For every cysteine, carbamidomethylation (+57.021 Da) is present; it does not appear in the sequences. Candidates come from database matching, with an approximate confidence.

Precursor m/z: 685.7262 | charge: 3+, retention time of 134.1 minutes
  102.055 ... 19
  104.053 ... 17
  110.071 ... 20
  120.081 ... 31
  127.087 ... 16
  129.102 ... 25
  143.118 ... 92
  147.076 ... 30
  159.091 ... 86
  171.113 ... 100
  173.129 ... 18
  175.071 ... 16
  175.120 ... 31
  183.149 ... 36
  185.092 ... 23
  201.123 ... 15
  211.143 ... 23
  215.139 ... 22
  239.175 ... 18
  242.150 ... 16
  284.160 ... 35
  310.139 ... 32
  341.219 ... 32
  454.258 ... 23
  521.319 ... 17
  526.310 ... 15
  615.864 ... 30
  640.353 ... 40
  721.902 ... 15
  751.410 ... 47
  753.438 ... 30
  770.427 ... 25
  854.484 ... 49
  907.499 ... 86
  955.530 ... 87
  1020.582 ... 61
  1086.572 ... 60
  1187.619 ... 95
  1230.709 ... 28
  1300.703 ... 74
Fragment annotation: 104.053 (immonium M); 110.071 (immonium H); 143.118 (a2); 171.113 (b2); 173.129 (internal-TV-CO); 175.120 (y1); 201.123 (internal-TV); 215.139 (internal-IT); 242.150 (internal-ALG); 341.219 (b4); 526.310 (y4); 640.353 (y5); 753.438 (y6); 854.484 (y7); 955.530 (y8); 1086.572 (y9); 1187.619 (y10); 1300.703 (y11)
Shortlist:
#1 VALGITTVLTMTTINTHLR | almost certain, 99%
Modifications: none
Monoisotopic mass: 2054.1558 Da
Precursor mass error: +0.5 ppm
Matched intensity: 53%
Cleavages seen: 11 of 18
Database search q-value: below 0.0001
Order not shown by the fragments: V1-A2, L3-G4, I5-V8, T16-L18

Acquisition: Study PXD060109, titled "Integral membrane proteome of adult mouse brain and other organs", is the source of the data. The sample under study is from Mus musculus. The protein sample was treated with trypsin for digestion.